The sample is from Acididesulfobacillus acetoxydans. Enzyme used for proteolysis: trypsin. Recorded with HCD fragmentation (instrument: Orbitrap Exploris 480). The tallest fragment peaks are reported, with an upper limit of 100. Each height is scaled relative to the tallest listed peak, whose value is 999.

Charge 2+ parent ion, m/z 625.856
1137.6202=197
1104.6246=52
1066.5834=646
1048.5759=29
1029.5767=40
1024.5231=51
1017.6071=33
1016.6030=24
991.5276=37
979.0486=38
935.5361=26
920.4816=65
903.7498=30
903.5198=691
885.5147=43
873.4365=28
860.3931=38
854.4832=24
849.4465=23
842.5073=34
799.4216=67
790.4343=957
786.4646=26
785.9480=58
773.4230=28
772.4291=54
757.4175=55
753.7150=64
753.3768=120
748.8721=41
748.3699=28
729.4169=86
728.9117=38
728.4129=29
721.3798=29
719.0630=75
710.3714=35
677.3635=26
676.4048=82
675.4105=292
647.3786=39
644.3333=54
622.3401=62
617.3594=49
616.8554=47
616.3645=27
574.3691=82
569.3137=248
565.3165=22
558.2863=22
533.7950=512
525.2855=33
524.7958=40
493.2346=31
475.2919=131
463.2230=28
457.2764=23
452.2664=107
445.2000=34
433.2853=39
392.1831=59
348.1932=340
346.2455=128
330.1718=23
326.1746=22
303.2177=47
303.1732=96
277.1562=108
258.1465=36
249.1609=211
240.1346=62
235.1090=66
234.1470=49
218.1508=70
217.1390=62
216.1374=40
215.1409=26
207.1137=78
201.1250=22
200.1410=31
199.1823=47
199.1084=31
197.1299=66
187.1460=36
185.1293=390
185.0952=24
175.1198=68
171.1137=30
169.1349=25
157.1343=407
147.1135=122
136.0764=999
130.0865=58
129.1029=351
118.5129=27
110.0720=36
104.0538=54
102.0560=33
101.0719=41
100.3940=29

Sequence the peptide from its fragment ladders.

Precursor m/z = 625.856, charge = 2+, neutral mass = 1249.697 Da.

From the C-terminus, the y series, with water plus one proton (19.018) as its origin:
y1 147.1135: +128.0957 = K
y2 218.1508: +71.0373 = A
y3 346.2455: +128.0947 = K
y4 475.2919: +129.0464 = E
y6 675.4105: +200.1186 = a gap that could be L/I + S, or T + V
y7 790.4343: +115.0238 = D
y8 903.5198: +113.0855 = L/I
y9 1066.5834: +163.0636 = Y
y10 1137.6202: +71.0368 = A
Beyond the last y ion, up to the whole peptide (MH+): 113.08 = L/I

From a start of one proton (1.007), the b ions read from the N-terminal end:
b2 185.1293: +184.1220 = a gap that could be A + L/I
b3 348.1932: +163.0639 = Y

Partial sequence: LAYLD<200.1186>EKAK. Mass does not tell L from I, so L stands for either.

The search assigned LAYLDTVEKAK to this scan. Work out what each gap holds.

The gap of 200.1186 is TV, calculated 200.116.
Whole peptide: calculated 1249.692 Da, measured 1249.697.

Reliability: 99%
Assignments: imm(E) (102.0560), y1-H2O (129.1029), y1-NH3 (130.0865), imm(Y) (136.0764), y1 (147.1135), a2 (157.1343), b2 (185.1293), y2-H2O (200.1410), y2-NH3 (201.1250), int(AY-CO) (207.1137), y2 (218.1508), int(AY) (235.1090), int(EK-H2O) (240.1346), int(YL-CO) (249.1609), int(EK) (258.1465), int(YL) (277.1562), y3 (346.2455), b3 (348.1932), int(YLD) (392.1831), y8²⁺ (452.2664), y4-H2O (457.2764), int(AYLD) (463.2230), y4 (475.2919), int(YLDT) (493.2346), y9-NH3²⁺ (525.2855), y9²⁺ (533.7950), y10²⁺ (569.3137), prec-H2O²⁺ (616.8554), prec-H2O²⁺ isotope (617.3594), y6 (675.4105), y7-H2O (772.4291), y7 (790.4343), y8-H2O (885.5147), y8 (903.5198), y9-H2O (1048.5759), y9 (1066.5834), y10 (1137.6202)